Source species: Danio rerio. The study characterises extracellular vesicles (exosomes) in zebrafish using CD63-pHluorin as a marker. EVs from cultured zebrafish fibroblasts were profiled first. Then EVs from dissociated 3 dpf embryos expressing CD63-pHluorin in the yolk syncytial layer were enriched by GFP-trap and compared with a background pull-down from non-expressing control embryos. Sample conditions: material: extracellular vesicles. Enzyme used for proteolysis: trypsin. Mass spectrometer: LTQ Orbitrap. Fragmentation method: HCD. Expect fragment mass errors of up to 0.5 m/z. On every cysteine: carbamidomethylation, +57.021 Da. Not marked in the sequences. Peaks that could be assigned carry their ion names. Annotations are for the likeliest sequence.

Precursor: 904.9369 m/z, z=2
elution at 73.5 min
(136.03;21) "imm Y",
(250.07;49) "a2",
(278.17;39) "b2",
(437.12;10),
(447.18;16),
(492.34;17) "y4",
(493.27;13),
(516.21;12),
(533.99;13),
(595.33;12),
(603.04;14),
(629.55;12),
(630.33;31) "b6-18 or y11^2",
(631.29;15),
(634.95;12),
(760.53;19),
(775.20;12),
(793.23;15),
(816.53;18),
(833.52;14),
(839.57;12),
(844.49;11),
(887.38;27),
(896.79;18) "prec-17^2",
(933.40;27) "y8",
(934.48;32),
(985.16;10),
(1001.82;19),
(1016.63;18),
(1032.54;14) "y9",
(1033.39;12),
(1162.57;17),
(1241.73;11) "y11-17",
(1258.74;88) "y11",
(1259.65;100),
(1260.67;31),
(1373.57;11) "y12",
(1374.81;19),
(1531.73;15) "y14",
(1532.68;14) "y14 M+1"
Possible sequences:
  NYGTDPEVTQLVDTTR 0.90
Formula: C76H121N21O30
Calculated monoisotopic mass: 1807.8588 Da
Precursor error: +0.2 ppm
Backbone bonds with an ion: 6 of 15
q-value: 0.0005
Observed mass: 1807.859 Da
Order not shown by the fragments: N1-Y2, G3-T4, P6-E7, T9-V12, D13-R16